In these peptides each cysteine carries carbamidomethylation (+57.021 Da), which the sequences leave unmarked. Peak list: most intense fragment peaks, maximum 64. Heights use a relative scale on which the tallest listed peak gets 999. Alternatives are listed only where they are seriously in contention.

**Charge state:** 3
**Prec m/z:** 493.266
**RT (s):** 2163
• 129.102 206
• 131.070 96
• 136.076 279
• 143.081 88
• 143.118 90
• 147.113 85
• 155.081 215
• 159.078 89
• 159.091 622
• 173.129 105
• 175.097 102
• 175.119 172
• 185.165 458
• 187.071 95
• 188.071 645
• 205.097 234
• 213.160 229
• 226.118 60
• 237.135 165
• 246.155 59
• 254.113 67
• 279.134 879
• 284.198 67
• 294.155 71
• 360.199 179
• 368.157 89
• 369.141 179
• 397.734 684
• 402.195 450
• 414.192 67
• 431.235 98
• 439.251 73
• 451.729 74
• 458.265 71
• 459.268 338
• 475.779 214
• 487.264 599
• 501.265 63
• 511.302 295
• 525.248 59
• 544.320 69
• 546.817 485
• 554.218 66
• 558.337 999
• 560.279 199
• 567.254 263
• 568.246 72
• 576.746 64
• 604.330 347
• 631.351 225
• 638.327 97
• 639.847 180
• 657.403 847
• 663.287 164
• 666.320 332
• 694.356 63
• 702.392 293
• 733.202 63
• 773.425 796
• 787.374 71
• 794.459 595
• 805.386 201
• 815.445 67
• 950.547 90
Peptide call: QAADAAGVHVVVNAR
Posterior probability: 0.99
Alternatives: n/a
Modifications: none | Chemical formula: C62H104N22O20 | Intensity explained: 53% | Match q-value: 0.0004 | Precursor neutral mass: 1476.776 Da
Marked peaks:
y1	175.12
y2	246.16
y3	360.20
y4	459.27
y5	558.34
y6	657.40
y7	794.46
y7 2+	397.73
y9	950.55
y9 2+	475.78
y10 2+	511.30
y11 2+	546.82
y12 2+	604.33
y13 2+	639.85
b3-NH3	254.11
b4-H2O	368.16
b4-NH3	369.14
b7-H2O	567.25
b8-H2O	666.32
b9-H2O 2+	402.20
b10-H2O 2+	451.73
b11-H2O 2+	501.27
p-H2O 3+	487.26
AA internal	143.08
AD-CO internal	159.08
AD internal	187.07
VH internal	237.14
GVH internal	294.16

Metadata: Protease for the digest: trypsin. The instrument in this experiment was Q Exactive; ions were fragmented by HCD.